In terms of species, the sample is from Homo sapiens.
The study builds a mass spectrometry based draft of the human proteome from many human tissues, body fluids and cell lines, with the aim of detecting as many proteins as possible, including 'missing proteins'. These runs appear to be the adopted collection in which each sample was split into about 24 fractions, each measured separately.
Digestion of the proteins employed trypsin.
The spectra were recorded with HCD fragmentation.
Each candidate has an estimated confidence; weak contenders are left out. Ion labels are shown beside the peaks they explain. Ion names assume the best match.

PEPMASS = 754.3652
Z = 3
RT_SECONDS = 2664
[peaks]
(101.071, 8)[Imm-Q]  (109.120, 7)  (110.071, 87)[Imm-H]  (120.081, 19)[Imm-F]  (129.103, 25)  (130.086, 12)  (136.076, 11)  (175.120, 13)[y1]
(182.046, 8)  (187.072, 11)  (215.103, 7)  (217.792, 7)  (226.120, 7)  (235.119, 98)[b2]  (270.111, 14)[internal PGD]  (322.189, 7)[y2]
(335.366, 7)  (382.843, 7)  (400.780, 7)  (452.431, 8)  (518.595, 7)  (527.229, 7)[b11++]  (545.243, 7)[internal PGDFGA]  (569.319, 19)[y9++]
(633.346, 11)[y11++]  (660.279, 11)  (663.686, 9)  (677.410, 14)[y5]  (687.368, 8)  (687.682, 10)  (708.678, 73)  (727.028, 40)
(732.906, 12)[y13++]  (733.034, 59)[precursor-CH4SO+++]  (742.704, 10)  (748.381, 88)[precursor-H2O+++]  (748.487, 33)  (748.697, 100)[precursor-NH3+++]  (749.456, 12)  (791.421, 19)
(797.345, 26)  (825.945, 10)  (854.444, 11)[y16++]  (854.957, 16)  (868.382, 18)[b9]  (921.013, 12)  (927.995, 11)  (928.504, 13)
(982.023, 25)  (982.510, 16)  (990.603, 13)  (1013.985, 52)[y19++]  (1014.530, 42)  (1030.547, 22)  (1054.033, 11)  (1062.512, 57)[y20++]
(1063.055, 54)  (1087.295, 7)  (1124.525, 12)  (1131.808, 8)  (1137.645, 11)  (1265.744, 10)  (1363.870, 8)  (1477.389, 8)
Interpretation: HPGDFGADAQGAM[+15.9949]NKALELFR, 90%
Modified residues: oxidation on M13; Molecular formula: C98H149N29O31S; Share of listed intensity explained: 50%; Protein match: Myoglobin (MB, P02144); Organism: Homo sapiens; Measured neutral mass: 2260.074 Da; Order taken from the database: G3-F5, G6-D8, M13-A16, L17-L19